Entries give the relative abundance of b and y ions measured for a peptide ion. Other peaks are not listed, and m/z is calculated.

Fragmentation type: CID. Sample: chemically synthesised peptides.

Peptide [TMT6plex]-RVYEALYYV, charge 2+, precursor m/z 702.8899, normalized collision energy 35
281.150	7	y2
386.271	2	b1
389.226	6	b4^2+
424.745	7	b5^2+
444.213	1	y3
481.287	30	b6^2+
485.340	2	b2
562.819	100	b7^2+
644.350	64	b8^2+
648.403	2	b3
777.446	5	b4
848.483	7	b5
961.567	28	b6
1124.630	36	b7
1287.693	2	b8

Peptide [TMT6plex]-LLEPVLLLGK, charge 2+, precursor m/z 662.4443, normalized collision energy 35
204.134	10	y2
272.197	2	y5^2+
317.218	14	y3
343.254	6	b1
430.302	14	y4
456.338	9	b2
543.386	11	y5
585.381	38	b3
642.455	3	y6
682.434	2	b4
739.508	17	y7
781.502	63	b5
868.550	4	y8
894.586	100	b6
981.634	12	y9
1007.670	67	b7
1120.754	49	b8
1177.776	27	b9

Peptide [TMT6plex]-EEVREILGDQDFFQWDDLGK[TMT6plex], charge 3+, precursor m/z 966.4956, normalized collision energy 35
359.213	2	b1
372.216	1	b4^2+
376.276	8	y1
433.297	11	y2
436.737	4	b5^2+
488.255	7	b2
493.279	4	b6^2+
545.790	3	y7^2+
546.381	29	y3
549.821	5	b7^2+
578.332	4	b8^2+
587.324	7	b3
635.846	100	b9^2+
661.408	30	y4
692.859	1	y9^2+
699.875	5	b10^2+
743.425	2	b4
750.372	3	y10^2+
757.388	84	b11^2+
776.435	22	y5
814.401	3	y11^2+
830.923	36	b12^2+
871.915	2	y12^2+
872.468	3	b5
900.426	8	y13^2+
904.457	23	b13^2+
956.968	3	y14^2+
968.486	6	b14^2+
985.552	4	b6
1061.526	13	b15^2+
1090.573	10	y7
1098.636	6	b7
1119.039	41	b16^2+
1155.657	3	b8
1156.081	3	y17^2+
1176.553	61	b17^2+
1205.616	11	y18^2+
1233.095	15	b18^2+
1237.641	9	y8
1261.605	8	b19^2+
1270.684	16	b9
1384.710	27	y9
1398.743	3	b10
1499.737	2	y10
1513.770	5	b11
1627.795	13	y11
1660.838	2	b12
1799.844	1	y13
1807.906	2	b13

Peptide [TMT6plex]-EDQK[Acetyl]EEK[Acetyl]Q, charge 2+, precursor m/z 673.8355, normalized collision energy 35
317.182	95	y2
359.213	10	b1
386.706	2	b4^2+
446.225	36	y3
451.227	7	b5^2+
474.240	9	b2
515.748	11	b6^2+
575.267	24	y4
600.801	38	b7^2+
602.298	100	b3
745.373	15	y5
772.404	82	b4
873.431	2	y6
901.446	89	b5
988.458	2	y7
1030.489	81	b6
1200.595	32	b7

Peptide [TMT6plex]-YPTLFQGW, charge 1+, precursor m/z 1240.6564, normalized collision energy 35
390.177	1	y3
393.234	19	b1
490.286	2	b2
537.246	3	y4
591.334	16	b3
650.330	2	y5
704.418	45	b4
751.377	2	y6
848.430	76	y7
851.486	69	b5
979.545	100	b6
1036.567	84	b7

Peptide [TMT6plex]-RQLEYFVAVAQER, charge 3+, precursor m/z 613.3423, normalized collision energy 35
175.119	1	y1
257.669	3	b2^2+
301.666	2	y5^2+
304.162	2	y2
314.211	5	b3^2+
378.732	25	b4^2+
386.271	3	b1
432.220	7	y3
460.264	18	b5^2+
503.257	31	y4
514.330	3	b2
533.798	100	b6^2+
583.332	91	b7^2+
602.326	32	y5
618.851	31	b8^2+
627.414	2	b3
668.385	35	b9^2+
673.363	67	y6
703.903	24	b10^2+
756.457	9	b4
767.933	7	b11^2+
772.431	35	y7
832.454	27	b12^2+
919.500	19	y8
1066.588	10	b6
1082.563	9	y9
1165.657	2	b7
1236.694	2	b8

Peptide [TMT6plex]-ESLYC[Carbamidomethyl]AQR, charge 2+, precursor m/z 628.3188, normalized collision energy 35
175.119	1	y1
303.178	4	y2
359.213	36	b1
374.215	7	y3
446.245	28	b2
534.245	17	y4
559.329	65	b3
697.309	36	y5
722.392	81	b4
810.393	31	y6
882.423	57	b5
897.425	100	y7
953.460	53	b6
1081.519	58	b7